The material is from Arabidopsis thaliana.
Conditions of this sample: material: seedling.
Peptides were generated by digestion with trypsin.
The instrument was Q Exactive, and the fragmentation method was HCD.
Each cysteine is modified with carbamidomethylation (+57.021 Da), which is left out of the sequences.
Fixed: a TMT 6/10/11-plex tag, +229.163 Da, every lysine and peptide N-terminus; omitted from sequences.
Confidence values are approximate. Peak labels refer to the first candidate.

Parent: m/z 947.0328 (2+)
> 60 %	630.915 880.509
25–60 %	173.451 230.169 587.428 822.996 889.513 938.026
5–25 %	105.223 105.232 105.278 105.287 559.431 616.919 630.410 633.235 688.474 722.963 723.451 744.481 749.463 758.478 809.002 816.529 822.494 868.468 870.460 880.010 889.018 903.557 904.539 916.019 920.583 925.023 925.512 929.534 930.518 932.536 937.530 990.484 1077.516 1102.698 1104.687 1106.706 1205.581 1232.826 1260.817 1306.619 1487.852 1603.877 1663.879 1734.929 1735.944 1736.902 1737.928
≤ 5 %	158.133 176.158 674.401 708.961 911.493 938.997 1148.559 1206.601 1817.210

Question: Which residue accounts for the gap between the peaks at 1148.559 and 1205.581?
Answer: Measured gap 57.022 versus residue mass 57.021: a match to glycine (G).

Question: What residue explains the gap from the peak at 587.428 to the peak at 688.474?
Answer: The gap comes to 101.046. The residue that fits is threonine (T), residue mass 101.048.

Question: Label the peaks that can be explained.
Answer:
y6	633.235
y7 +K	990.484
y8 +S	1077.516
y9 +A	1148.559
y10 +G	1205.581
y11 +T	1306.619
b1 +K	587.428
b2 +T	688.474
b4 +GA	816.529
b5 +S	903.557
b6 +K	1260.817
b6(2+)	630.915
b8(2+) +PS	722.963
b9(2+) +A	758.478
b10(2+) +E	822.996
b11(2+) +D	880.509
b9-H2O(2+)	749.463
a1	559.431
a6	1232.826
prec-H2O(2+)	938.026
cleaved tag	230.169

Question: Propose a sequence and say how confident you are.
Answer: KTGASKPSAEDD
How sure: 0.99
Other candidates: none

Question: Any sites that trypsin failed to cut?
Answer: 1, namely after K1.

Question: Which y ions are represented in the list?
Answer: y6, y7, y8, y9, y10 and y11.

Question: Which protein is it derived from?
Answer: Probable histone H2A.1 (At1g51060, Q9C681), residues 121 to 132.